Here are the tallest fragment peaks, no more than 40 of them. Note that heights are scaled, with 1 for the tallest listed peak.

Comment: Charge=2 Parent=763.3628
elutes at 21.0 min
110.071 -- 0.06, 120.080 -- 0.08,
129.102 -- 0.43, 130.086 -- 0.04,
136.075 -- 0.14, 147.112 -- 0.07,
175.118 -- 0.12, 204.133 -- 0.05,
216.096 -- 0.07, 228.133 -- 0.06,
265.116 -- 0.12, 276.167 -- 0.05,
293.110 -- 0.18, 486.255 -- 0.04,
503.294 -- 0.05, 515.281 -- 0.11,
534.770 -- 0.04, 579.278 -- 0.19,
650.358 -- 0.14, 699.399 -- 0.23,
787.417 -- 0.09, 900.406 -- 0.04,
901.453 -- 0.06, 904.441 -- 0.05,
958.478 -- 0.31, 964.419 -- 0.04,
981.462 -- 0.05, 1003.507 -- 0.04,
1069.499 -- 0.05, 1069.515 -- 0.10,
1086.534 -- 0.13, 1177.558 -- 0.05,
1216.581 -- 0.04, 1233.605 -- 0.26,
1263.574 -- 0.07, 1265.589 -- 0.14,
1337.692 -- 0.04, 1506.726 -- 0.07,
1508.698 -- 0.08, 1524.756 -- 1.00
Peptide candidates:
- YEFQGNHFQVTR | 0.99
Elemental formula: C69H96N20O20
Theoretical neutral mass: 1524.7110 Da
Error: +0.0 ppm
Explained intensity: 40%
Bonds covered: 9 of 11
Measured neutral mass: 1524.711 Da
Assigned peaks: immonium H 110.071; immonium F 120.080; immonium Y 136.075; y1 175.118; a2 265.116; y2 276.167; b2 293.110; y4 503.294; y9-H2O++ 534.770; y5 650.358; y6 787.417; y7 901.453; y8 958.478; y9-NH3 1069.515; y9 1086.534; y10-NH3 1216.581; y10 1233.605

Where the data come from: The analysed material came from Mus musculus. Sample conditions: extract: FFPE tissue, SDS lysis, FASP trypsin digestion. Peptides were generated by digestion with trypsin. Spectra were acquired on Orbitrap Exploris 480.